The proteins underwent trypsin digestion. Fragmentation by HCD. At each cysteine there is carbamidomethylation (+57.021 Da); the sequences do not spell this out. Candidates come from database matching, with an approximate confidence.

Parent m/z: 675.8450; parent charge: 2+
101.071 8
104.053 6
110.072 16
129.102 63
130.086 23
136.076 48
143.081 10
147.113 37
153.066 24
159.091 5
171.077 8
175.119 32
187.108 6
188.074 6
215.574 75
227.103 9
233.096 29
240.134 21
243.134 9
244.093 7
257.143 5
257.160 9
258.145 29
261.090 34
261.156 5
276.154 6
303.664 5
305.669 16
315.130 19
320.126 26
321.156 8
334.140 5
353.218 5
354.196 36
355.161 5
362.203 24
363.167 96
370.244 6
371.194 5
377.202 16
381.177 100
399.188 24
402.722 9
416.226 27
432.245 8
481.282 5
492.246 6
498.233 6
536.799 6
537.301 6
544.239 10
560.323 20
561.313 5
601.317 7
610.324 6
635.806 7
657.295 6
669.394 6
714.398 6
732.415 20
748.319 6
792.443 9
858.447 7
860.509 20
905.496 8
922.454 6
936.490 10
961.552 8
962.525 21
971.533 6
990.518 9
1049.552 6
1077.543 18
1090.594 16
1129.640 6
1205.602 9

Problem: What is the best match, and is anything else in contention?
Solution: MEETKELITEK
Assignment confidence: 99%
Competing matches: none close

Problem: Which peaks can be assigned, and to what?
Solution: 104.053 -> immonium M; 129.102 -> y1-H2O; 130.086 -> y1-NH3; 147.113 -> y1; 233.096 -> a2; 258.145 -> y2-H2O; 261.090 -> b2; 276.154 -> y2; 377.202 -> y3; 481.282 -> y8²⁺; 536.799 -> y9-H2O²⁺; 537.301 -> y9-H2O²⁺ isotope; 601.317 -> y10-H2O²⁺; 610.324 -> y10²⁺; 714.398 -> y6-H2O; 732.415 -> y6; 748.319 -> b6; 860.509 -> y7; 961.552 -> y8; 1090.594 -> y9

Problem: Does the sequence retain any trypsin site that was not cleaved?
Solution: Missed sites: 1, after K5.

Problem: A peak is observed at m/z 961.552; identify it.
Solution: m/z 961.552 is labelled y8, which refers to the last 8 residues (TKELITEK), charge 1+.

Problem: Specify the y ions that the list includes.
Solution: y1, y2, y3, y6, y7, y8, y9 and y10.